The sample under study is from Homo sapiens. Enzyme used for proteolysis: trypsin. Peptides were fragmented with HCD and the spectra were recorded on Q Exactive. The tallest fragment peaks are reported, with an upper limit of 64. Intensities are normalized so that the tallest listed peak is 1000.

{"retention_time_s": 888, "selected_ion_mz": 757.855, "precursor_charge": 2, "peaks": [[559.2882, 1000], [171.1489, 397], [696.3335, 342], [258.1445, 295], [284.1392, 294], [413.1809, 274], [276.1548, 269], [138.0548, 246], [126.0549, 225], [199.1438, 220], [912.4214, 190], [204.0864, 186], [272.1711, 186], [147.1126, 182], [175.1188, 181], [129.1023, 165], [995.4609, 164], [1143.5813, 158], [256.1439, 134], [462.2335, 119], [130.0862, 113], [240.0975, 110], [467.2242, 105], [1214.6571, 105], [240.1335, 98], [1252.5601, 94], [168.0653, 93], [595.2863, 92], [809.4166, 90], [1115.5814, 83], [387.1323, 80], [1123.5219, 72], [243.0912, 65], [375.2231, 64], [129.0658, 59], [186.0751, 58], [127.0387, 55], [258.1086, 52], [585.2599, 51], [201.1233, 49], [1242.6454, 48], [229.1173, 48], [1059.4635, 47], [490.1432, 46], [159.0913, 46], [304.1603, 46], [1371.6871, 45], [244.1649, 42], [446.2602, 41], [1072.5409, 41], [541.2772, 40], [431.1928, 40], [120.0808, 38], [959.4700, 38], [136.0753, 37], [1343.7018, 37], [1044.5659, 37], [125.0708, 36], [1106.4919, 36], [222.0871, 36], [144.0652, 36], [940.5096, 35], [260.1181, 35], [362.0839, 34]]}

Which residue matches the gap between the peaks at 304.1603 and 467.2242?
Taking the difference yields 163.0639, in agreement with tyrosine (Y), residue mass 163.0633.

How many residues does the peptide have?
Residues: 12.

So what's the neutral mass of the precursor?
By the relation M = (m/z − 1.00728) × 2, M is 1513.695 Da.

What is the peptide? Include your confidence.
VVEQM[+15.9949]CITQYER
Conf.: 99%
Runners-up: -

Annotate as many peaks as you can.
imm. Y 136.0753, a2 171.1489, y1 175.1188, b2 199.1438, y2 304.1603, y3 467.2242, b5-H2O 585.2599, y4 595.2863, y5 696.3335, y6 809.4166, y7 912.4214, y8-CH4SO 995.4609, y8 1059.4635, y9-CH4SO 1123.5219, y10-CH4SO 1252.5601

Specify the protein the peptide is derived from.
Major prion protein (PRNP, P04156), residues 209 to 220.

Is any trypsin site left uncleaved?
No.